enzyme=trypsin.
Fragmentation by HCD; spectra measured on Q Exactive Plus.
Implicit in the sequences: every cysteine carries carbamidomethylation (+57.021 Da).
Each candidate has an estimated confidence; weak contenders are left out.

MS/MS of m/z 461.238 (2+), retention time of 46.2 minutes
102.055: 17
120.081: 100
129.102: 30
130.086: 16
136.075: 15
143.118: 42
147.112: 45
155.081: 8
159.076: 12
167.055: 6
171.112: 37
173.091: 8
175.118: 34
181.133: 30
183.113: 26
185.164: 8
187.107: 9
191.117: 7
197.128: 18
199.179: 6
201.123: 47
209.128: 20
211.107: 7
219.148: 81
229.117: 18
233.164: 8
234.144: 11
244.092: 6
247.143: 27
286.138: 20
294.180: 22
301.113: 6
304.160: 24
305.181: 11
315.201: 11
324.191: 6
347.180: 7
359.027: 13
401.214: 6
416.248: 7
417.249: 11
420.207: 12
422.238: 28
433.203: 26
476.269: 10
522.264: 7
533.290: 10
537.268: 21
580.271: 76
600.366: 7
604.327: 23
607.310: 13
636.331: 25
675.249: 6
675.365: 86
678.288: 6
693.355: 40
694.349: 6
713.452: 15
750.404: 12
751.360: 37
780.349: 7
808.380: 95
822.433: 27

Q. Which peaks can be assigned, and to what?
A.
  147.11 y1 +K
  294.18 y2 +F
  422.24 y4 +GA
  537.27 y5 +D
  636.33 y6 +V
  751.36 y7 +D
  808.38 y8 +G
  171.11 b2 +LG
  286.14 b3 +D
  129.10 y1-H2O
  130.09 y1-NH3
  143.12 a2
  244.09 int DGA
  120.08 imm(F)

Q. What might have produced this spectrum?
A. LGDVDGAFK
Est. probability: 0.99
Other possibilities: none

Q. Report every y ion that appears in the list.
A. y1, y2, y4, y5, y6, y7 and y8.

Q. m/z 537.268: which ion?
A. That's y5 at m/z 537.268, in other words the last 5 residues (DGAFK), charge 1+.

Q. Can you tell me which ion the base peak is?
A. The signal at m/z 120.081 is annotated imm(F): the immonium ion of phenylalanine.